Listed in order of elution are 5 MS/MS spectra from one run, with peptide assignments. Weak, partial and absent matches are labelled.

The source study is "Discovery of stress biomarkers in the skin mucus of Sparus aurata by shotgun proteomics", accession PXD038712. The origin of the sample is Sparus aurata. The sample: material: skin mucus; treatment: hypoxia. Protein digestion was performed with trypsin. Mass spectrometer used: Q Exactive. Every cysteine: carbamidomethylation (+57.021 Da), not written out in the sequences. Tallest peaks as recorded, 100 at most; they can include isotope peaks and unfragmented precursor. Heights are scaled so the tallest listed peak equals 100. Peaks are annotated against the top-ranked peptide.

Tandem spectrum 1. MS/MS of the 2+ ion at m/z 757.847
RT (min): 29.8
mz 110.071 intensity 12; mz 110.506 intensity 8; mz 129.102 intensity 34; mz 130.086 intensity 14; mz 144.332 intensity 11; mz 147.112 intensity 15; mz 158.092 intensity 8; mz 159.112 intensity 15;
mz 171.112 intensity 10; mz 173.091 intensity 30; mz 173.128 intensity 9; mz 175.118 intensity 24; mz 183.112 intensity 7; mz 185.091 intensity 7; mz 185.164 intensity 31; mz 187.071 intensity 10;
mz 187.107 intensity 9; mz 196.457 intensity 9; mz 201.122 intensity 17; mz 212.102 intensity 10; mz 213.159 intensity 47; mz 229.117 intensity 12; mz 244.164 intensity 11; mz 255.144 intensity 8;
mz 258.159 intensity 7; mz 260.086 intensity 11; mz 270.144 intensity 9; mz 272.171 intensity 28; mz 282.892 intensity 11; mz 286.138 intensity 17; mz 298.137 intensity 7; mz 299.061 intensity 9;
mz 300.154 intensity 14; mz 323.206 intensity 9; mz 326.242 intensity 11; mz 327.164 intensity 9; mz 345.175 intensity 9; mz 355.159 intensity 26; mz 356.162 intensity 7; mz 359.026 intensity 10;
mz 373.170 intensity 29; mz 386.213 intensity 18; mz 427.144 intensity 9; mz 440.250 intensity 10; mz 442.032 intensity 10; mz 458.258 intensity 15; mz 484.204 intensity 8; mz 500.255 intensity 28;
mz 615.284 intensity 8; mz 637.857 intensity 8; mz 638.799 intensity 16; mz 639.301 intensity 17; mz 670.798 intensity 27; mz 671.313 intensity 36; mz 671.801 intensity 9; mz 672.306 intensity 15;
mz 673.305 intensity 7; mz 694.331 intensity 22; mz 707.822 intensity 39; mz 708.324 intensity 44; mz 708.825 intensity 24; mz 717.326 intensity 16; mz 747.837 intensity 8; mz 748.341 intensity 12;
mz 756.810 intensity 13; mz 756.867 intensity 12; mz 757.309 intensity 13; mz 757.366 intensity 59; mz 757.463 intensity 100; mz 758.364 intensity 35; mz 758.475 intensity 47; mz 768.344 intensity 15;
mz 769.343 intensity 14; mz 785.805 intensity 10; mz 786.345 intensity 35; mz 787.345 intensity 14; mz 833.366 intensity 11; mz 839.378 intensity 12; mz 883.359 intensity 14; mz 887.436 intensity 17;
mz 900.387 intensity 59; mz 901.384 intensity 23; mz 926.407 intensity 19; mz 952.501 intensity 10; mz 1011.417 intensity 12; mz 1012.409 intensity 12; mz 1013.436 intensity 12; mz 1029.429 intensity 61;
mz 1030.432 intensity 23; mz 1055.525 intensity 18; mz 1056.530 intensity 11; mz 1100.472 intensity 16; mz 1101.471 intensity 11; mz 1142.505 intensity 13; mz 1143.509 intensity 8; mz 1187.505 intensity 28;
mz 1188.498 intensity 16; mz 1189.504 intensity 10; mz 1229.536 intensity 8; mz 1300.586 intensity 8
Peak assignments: 175.118 = y1+ +R; 272.171 = y2+ +P; 386.213 = y3+ +N; 500.255 = y4+ +N; 615.284 = y5+ +N(+0.98); 672.306 = y6+ +G; 786.345 = y7+ +N; 900.387 = y8+ +N; 1029.429 = y9+ +E; 1142.505 = y10+ +L; 1229.536 = y11+ +S; 171.112 = b2+ +IG; 286.138 = b3+ +D; 373.170 = b4+ +S; 158.092 = y1-NH3+; 255.144 = y2-NH3+; 883.359 = y8-NH3+; 1011.417 = y9-H2O+; 355.159 = b4-H2O+; 345.175 = a4+; 260.086 = internal GDS; 356.162 = b4-H2O+ iso1; 673.305 = y6+ iso1; 787.345 = y7+ iso1; 901.384 = y8+ iso1; 1030.432 = y9+ iso1; 1143.509 = y10+ iso1
Candidates:
#1 IGDSLENNGN(+0.98)NNPR | tentative
#2 IGDSLENN(+0.98)GNNNPR | tentative
The doubt is over which residue is modified.

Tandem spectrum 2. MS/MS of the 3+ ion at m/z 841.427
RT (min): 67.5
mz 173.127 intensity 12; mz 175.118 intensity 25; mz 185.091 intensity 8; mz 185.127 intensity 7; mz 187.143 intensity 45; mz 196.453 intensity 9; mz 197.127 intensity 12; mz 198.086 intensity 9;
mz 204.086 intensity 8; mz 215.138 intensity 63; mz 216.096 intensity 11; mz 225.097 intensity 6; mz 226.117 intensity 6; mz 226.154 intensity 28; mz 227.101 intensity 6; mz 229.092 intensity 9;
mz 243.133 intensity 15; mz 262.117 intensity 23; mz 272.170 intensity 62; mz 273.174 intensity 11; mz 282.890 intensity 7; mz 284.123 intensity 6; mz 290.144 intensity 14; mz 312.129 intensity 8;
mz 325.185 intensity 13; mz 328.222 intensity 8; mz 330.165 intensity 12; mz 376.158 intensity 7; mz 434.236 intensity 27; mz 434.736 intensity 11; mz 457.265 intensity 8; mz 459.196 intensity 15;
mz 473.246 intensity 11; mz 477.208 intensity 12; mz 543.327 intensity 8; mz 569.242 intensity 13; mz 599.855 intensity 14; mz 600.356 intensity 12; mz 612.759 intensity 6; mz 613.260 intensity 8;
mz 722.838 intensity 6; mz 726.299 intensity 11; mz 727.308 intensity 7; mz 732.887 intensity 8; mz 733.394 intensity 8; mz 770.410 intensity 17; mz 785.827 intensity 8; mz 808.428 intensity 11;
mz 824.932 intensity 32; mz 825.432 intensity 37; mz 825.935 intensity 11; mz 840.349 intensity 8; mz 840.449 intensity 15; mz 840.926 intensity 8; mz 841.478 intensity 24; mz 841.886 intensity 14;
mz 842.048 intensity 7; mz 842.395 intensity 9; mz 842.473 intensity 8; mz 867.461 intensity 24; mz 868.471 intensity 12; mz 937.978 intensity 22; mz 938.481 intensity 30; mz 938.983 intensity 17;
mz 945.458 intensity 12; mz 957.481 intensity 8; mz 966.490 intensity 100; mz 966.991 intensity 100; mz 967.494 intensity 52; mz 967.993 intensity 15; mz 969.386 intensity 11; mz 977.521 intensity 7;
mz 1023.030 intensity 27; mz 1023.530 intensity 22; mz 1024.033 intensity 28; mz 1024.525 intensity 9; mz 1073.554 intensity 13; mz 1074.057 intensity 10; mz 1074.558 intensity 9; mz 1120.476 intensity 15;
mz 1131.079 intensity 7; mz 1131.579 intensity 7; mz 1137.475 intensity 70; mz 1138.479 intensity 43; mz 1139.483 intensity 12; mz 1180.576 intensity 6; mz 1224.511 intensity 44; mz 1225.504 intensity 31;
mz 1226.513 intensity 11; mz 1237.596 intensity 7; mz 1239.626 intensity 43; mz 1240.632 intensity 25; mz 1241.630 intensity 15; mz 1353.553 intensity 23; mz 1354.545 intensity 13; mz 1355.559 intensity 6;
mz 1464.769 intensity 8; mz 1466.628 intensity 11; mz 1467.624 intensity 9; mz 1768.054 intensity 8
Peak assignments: 175.118 = y1+ +R; 473.246 = y5+; 770.410 = y8+ +PSL; 867.461 = y9+ +P; 434.236 = y9++; 1239.626 = y13+; 1464.769 = y15+ +PK; 732.887 = y15++; 824.932 = y17++ +PS; 937.978 = y19++ +PE; 966.490 = y20++ +G; 1023.030 = y21++ +I; 1073.554 = y22++ +T; 262.117 = b2+ +FN; 376.158 = b3+ +N; 477.208 = b4+ +T; 957.481 = y20-H2O++; 459.196 = b4-H2O+; 284.123 = internal GPE; 434.736 = y9++ iso1; 733.394 = y15++ iso1; 825.432 = y17++ iso1; 825.935 = y17++ iso2; 868.471 = y9+ iso1; 938.481 = y19++ iso1; 938.983 = y19++ iso2; 966.991 = y20++ iso1; 967.494 = y20++ iso2; 967.993 = y20++ iso3; 1023.530 = y21++ iso1; 1024.033 = y21++ iso2; 1074.057 = y22++ iso1; 1074.558 = y22++ iso2; 1240.632 = y13+ iso1; 1241.630 = y13+ iso2
Candidates:
#1 FNNTIGPEPSPKPSTSPPSLGSPGR picked at isotope +1 | firm
Elemental formula: C110H173N31O37
Residues the ladder does not order: F1-N2, P7-E8, P9-S10, P11-K12, P13-S16, P18-L20, G21-G24

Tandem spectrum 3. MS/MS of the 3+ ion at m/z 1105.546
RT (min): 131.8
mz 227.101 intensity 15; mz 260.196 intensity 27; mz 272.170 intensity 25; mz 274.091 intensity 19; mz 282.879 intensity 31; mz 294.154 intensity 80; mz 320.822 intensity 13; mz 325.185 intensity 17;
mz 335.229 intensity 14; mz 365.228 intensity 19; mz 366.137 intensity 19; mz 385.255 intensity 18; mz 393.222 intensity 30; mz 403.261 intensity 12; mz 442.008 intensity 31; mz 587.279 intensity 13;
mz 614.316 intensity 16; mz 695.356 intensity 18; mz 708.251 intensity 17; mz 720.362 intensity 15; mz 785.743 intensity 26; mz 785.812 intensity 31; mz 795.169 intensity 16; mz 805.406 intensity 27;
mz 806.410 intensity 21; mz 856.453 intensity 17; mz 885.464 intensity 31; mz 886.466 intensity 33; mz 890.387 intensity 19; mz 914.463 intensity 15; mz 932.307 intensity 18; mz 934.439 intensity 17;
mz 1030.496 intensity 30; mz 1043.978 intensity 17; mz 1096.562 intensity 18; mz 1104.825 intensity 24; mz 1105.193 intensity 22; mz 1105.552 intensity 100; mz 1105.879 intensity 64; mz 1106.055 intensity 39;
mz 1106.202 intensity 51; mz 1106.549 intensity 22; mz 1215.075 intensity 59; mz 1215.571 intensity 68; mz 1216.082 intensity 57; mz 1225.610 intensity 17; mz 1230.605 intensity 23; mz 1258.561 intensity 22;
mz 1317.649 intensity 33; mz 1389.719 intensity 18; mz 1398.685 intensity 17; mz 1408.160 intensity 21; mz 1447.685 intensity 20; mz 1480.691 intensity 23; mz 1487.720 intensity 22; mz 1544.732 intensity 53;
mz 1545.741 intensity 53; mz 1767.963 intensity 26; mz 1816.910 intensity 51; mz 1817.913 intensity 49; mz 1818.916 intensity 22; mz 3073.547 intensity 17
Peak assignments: 260.196 = y2+ +IK; 805.406 = y7+; 934.439 = y8+ +E; 1487.720 = y13+; 1544.732 = y14+ +G; 1215.075 = y22++; 1408.160 = y26++; 614.316 = b6+; 885.464 = b9+ +ASL; 1096.562 = b11+ +PN; 1030.496 = y9-NH3+; 1043.978 = y19-H2O++; 325.185 = internal LPN; 806.410 = y7+ iso1; 886.466 = b9+ iso1; 1215.571 = y22++ iso1; 1216.082 = y22++ iso2; 1545.741 = y14+ iso1
Candidates:
#1 VKGDVDASLPNIEGDMKGPEVDIEGPEFDIK picked at isotope +1 | good
Elemental formula: C144H229N35O52S
Residues the ladder does not order: V1-V5, A7-L9, P10-N11, I12-K17, P19-I23, G25-D29, I30-K31

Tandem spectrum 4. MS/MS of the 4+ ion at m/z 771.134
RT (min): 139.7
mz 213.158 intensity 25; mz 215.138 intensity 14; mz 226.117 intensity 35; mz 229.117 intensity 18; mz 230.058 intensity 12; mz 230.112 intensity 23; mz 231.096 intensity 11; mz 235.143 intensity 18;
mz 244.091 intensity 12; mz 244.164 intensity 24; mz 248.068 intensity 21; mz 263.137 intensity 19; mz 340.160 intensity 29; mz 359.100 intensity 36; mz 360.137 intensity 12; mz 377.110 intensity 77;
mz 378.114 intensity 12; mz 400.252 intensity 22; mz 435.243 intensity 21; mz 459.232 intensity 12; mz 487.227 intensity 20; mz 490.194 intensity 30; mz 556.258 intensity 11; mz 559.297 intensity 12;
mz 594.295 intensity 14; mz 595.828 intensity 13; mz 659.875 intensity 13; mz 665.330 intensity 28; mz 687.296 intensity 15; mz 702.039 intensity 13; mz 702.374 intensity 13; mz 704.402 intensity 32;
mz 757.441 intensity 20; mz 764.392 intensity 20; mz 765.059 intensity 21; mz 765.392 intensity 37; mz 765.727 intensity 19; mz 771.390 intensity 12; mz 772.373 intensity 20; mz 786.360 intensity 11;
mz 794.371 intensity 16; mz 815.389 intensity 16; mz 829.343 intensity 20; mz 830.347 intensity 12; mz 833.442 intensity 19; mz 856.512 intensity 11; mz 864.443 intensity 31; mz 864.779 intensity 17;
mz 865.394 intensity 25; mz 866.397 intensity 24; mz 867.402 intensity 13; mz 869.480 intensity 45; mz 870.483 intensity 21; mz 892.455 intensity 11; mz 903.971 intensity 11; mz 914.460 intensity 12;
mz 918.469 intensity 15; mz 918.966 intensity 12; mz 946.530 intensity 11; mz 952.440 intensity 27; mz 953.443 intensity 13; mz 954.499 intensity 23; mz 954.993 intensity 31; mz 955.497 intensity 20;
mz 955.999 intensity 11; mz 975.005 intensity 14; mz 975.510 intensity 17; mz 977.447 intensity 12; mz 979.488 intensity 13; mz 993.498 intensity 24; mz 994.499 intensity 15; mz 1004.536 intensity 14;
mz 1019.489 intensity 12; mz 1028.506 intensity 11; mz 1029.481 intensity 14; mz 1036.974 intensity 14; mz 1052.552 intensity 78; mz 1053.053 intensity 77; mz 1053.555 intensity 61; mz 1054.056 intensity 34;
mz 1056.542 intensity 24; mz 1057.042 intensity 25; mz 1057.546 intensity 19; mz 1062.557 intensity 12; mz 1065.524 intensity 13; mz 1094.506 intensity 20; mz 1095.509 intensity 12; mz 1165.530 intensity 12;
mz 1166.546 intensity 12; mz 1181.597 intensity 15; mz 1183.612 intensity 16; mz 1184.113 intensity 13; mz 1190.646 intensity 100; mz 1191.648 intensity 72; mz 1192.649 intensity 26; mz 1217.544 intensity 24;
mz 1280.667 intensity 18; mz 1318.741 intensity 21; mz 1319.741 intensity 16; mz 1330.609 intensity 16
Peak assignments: 704.402 = y7+; 833.442 = y8+ +E; 946.530 = y9+ +L; 1190.646 = y11+ +PF; 595.828 = y11++; 1318.741 = y12+ +K; 659.875 = y12++; 903.971 = y16++; 954.499 = y17++ +T; 1052.552 = y19++ +PV; 702.039 = y19+++; 248.068 = b2+ +CS; 377.110 = b3+ +E; 490.194 = b4+ +L; 829.343 = b7+ +PQN; 230.058 = b2-H2O+; 359.100 = b3-H2O+; 244.091 = internal EGG; 340.160 = internal PQN; 360.137 = internal TEE; 487.227 = internal PQNF; 556.258 = internal PVTEE; 687.296 = internal PVTEEM; 378.114 = b3+ iso1; 702.374 = y19+++ iso1; 830.347 = b7+ iso1; 954.993 = y17++ iso1; 955.497 = y17++ iso2; 955.999 = y17++ iso3; 1053.053 = y19++ iso1; 1053.555 = y19++ iso2; 1054.056 = y19++ iso3; 1191.648 = y11+ iso1; 1192.649 = y11+ iso2; 1319.741 = y12+ iso1
Candidates:
#1 CSELPQNFPVTEEMVKPFLEGGSSLRK picked at isotope +2 | firm
Elemental formula: C135H215N35O43S2
Residues the ladder does not order: C1-S2, P5-N7, P9-V10, E12-V15, P17-F18, G21-K27

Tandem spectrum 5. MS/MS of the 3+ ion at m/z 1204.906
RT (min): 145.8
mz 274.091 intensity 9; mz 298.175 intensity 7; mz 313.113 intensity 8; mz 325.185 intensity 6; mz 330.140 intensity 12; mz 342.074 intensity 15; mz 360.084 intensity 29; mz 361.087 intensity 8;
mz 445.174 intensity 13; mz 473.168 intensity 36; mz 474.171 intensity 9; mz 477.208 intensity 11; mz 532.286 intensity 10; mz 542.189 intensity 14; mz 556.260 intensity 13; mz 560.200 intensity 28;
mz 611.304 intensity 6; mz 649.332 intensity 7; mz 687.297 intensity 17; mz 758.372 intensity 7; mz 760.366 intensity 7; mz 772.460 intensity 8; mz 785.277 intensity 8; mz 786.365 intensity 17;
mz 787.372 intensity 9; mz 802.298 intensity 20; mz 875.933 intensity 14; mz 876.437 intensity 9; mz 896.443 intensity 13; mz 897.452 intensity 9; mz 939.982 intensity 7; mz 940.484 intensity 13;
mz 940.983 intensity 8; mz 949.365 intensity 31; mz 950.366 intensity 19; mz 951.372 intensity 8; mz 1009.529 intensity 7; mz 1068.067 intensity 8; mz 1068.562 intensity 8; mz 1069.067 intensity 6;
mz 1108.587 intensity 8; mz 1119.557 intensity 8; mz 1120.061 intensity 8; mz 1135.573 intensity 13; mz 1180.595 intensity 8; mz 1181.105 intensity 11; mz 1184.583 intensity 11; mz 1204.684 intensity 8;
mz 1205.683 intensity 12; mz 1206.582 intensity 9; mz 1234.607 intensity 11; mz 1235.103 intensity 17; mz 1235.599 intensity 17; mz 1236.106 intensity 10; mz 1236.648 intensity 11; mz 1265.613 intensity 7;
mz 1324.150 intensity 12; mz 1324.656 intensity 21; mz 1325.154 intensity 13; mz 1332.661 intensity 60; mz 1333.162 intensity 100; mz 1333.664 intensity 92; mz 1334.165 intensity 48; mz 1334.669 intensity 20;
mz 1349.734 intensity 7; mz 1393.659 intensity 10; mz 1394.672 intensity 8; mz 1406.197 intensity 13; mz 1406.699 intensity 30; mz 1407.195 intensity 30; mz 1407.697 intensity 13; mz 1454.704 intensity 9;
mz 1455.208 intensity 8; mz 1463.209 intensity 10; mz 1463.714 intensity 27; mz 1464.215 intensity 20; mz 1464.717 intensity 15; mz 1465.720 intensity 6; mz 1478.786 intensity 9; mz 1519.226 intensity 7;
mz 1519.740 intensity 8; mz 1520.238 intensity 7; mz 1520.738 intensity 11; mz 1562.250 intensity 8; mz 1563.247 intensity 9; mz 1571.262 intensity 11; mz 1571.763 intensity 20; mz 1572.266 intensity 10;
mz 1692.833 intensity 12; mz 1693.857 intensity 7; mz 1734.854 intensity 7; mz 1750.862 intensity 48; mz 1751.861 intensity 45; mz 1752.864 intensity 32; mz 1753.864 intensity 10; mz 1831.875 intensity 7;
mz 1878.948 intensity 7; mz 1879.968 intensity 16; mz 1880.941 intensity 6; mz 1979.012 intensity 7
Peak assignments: -
Candidates: unassigned